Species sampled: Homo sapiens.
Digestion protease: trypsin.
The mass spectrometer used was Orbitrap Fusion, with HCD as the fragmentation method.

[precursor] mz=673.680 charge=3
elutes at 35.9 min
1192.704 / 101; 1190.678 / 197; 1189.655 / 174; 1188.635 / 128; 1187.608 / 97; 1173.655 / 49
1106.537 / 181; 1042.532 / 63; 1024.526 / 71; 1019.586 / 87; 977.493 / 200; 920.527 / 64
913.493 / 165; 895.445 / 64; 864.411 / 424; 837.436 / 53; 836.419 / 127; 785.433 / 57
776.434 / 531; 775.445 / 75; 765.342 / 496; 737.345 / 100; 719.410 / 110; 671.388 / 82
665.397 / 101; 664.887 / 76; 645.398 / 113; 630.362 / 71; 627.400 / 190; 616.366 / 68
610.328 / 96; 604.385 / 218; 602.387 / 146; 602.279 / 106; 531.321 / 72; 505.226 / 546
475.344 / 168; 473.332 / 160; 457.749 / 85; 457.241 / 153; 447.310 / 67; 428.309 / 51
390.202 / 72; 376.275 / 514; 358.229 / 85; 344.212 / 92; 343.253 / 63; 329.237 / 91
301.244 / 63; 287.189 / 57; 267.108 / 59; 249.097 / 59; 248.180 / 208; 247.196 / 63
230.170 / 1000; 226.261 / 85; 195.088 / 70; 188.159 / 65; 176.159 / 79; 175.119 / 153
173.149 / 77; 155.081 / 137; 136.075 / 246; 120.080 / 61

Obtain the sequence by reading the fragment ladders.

Given a precursor m/z of 673.680 and a charge of 3+, the neutral mass equals 2018.018 Da.

y ladder from the C-terminus, baseline water + proton = 19.018:
y1 376.275: +357.257 = K(+229.16)
y2 475.344: +99.069 = V
y3 604.385: +129.041 = E
y4 719.410: +115.025 = D
y5 776.434: +57.024 = G
y6 913.493: +137.059 = H
y7 1042.532: +129.039 = E
Gap between the last y ion and the whole peptide (MH+): 976.49 = a gap of unknown composition

b series, N-terminal end first, starting from the mass of a proton (1.007):
b1 390.202: +389.195 = C(+57.02) with the terminal +229.16
b2 505.226: +115.024 = D
b3 602.279: +97.053 = P
b4 765.342: +163.063 = Y
b5 864.411: +99.069 = V
b6 977.493: +113.082 = L/I
b7 1106.537: +129.044 = E

For the matched peptide, [TMT6plex]-C[Carbamidomethyl]DPYVLEHGDEVK[TMT6plex], the calculated mass is 2018.018 Da. The steps do not tell L from I, so the letters chosen there are not shown by the ladders.

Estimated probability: 0.99
Fragment ions: 376.28 = y1, 475.34 = y2, 604.39 = y3, 719.41 = y4, 776.43 = y5, 913.49 = y6, 1042.53 = y7, 390.20 = b1, 505.23 = b2, 602.28 = b3, 765.34 = b4, 864.41 = b5, 977.49 = b6, 1106.54 = b7, 1024.53 = y7-H2O, 737.35 = a4, 836.42 = a5, 195.09 = internal-HG, 249.10 = internal-EH-H2O, 267.11 = internal-EH, 136.08 = imm(Y), 230.17 = tag ion